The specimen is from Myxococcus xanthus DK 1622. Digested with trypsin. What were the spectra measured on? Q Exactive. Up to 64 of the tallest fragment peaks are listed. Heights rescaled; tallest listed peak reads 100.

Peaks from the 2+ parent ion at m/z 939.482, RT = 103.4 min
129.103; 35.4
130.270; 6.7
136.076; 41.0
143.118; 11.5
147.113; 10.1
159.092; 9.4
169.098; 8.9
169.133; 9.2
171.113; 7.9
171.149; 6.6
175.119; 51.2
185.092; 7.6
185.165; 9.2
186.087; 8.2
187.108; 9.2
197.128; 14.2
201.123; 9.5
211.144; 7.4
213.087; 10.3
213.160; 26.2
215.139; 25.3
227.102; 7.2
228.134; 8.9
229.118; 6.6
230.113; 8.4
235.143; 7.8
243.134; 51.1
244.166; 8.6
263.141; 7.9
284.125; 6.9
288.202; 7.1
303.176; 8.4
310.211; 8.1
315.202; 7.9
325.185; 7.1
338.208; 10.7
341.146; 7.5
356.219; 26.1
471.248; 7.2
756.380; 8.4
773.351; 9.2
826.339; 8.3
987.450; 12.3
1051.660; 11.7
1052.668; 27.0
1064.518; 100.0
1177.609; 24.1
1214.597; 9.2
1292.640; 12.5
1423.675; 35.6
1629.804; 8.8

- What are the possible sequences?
    ELLVMDLPESAMFVQR (prob. 99%)

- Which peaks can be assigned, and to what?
  y9	1064.518
y1	175.119
b2	243.134
y12	1423.675
int LV	213.160
b3	356.219
a2	215.139
y10	1177.609
y11	1292.640
b3-H2O	338.208
int DL-CO	201.123
int LV-CO	185.165
int VQ	228.134
y2	303.176
int LP	211.144
int PE	227.102
int DL	229.118

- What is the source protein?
  DUF1444 domain-containing protein (MXAN_7048, Q1CWR2), residues 172 to 187.

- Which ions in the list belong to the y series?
  y1, y2, y9, y10, y11 and y12.

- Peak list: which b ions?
  b2 and b3.